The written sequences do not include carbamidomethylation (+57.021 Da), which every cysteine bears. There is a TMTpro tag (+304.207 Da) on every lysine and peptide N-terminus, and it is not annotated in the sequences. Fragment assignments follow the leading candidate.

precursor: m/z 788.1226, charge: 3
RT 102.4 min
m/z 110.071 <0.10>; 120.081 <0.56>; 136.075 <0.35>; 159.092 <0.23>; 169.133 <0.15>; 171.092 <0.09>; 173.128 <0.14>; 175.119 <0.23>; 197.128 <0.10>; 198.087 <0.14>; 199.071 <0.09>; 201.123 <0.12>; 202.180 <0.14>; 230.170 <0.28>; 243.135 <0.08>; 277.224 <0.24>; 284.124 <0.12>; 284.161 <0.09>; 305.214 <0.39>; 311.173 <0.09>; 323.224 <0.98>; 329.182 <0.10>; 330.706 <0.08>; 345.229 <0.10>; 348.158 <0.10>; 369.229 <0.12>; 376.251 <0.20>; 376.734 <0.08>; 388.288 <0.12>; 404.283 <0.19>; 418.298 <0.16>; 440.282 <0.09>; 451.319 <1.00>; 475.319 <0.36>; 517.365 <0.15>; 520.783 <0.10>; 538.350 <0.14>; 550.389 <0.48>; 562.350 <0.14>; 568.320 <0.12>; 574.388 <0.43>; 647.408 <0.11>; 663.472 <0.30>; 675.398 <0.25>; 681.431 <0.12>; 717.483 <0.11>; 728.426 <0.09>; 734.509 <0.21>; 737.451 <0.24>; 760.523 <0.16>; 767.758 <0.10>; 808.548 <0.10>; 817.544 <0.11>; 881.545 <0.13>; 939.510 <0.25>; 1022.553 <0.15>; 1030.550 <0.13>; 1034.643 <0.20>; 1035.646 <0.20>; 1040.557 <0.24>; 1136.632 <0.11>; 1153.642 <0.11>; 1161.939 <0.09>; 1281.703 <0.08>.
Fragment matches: [(136.075, "imm Y"), (305.214, "cleaved tag"), (311.173, "internal IQS-H2O"), (329.182, "internal IQS"), (348.158, "internal SIM(+15.99)"), (376.251, "b1"), (451.319, "y1"), (475.319, "b2"), (550.389, "y2"), (574.388, "b3"), (663.472, "y3"), (717.483, "y4-NH3"), (734.509, "y4"), (737.451, "b4"), (817.544, "y5-CH4SO"), (881.545, "y5"), (939.510, "b6"), (1022.553, "b7-H2O"), (1040.557, "b7"), (1153.642, "b8"), (1281.703, "b9")]
Best candidate: AVVYSN(+0.98)TIQSIM(+15.99)AIVK (confidence 0.98)
Modified residues: deamidation on N6 and oxidation on M12; Chemical formula: C94[13C]14H182N20[15N]4O31S; Calculated monoisotopic mass: 2361.3475 Da; Error: -0.6 ppm; Share of listed intensity explained: 43%; Cleavages seen: 13 of 15; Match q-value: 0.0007; Stretches of unproven order: S5-N6, S10-I11

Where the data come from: The material is from Homo sapiens. Digestion was done with trypsin. Instrument and fragmentation method: Orbitrap Exploris 480, HCD.